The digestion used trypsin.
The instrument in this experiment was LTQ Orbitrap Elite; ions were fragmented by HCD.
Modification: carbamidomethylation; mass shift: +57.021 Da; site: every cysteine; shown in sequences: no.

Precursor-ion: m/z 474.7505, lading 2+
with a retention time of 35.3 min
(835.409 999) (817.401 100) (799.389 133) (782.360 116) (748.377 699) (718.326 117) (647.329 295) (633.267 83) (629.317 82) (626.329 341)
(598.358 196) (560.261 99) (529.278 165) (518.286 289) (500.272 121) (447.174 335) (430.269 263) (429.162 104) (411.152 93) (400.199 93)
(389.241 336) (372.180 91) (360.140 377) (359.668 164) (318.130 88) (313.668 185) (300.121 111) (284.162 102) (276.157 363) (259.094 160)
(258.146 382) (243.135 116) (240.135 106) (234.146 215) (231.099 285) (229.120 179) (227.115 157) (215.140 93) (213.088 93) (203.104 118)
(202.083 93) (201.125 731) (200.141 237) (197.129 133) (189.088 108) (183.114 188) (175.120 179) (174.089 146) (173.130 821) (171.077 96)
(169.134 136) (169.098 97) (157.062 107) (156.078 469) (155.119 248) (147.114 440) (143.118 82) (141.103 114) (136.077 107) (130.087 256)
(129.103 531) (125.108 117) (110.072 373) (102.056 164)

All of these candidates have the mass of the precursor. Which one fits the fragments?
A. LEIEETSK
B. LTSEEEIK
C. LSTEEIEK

Result: C, LSTEEIEK. Matched b and y ions per candidate: 4 for A, 7 for B and 9 for C.

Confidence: very high
Annotated peaks: imm E (102.056); y1-18 (129.103); y1-17 (130.087); y1 (147.114); int. ST-18 (171.077); a2 (173.130); b2-18 (183.114); int. ST (189.088); b2 (201.125); int. TE-28 (203.104); int. TE-18 (213.088); int. EI-28 (215.140); int. TE (231.099); int. EI (243.135); y2-18 (258.146); int. EE (259.094); y2 (276.157); b3-18 (284.162); int. STE-18 (300.121); int. STE (318.130); int. TEE (360.140); int. EEI (372.180); y3 (389.241); int. STEE (447.174); y4-18 (500.272); y4 (518.286); b5 (560.261); y5-18 (629.317); y5 (647.329); y6 (748.377); y7-18 (817.401); y7 (835.409)